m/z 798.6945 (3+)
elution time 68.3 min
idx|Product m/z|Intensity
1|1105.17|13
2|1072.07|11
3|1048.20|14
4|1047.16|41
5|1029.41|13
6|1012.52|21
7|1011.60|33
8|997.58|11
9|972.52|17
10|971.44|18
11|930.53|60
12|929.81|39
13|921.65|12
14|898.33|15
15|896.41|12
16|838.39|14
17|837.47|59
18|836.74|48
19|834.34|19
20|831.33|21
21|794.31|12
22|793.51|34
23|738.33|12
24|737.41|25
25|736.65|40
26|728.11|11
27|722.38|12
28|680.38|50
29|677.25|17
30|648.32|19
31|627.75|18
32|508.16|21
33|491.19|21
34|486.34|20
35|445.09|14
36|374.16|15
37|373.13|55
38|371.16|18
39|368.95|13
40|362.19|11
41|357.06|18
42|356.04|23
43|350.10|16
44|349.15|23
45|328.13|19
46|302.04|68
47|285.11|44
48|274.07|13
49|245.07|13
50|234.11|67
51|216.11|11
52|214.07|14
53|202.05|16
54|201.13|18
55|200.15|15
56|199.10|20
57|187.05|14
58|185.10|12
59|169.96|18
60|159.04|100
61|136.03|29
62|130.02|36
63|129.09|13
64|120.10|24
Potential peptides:
1. WDAYWSLLSGDEHGEWLDSK, 99%
Molecular formula: C110H148N26O35
Mass error: +0.7 ppm
Bonds covered: 11 of 19
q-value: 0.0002
Taxon: Saccharomyces cerevisiae
Annotation: {"129.09": "y1-18", "136.03": "immonium Y", "159.04": "immonium W", "216.11": "y2-18", "234.11": "y2", "274.07": "a2", "302.04": "b2", "349.15": "y3", "373.13": "b3", "374.16": "b3 M+1", "486.34": "y8^2", "508.16": "a4", "648.32": "y5", "680.38": "y12^2", "722.38": "b5", "736.65": "y13^2 or y19^3", "793.51": "y14^2", "834.34": "y7", "836.74": "y15^2", "929.81": "y16^2", "971.44": "y8", "1011.60": "y17^2", "1047.16": "y18^2", "1072.07": "b18-18^2"}

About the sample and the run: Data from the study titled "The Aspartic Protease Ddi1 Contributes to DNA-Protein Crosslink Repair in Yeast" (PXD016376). Species: Saccharomyces cerevisiae. Sample conditions: material: chromatin fraction. Protease for the digest: trypsin. Instrument: Orbitrap Fusion (fragmentation by HCD). Fragment tolerance: 0.5 m/z.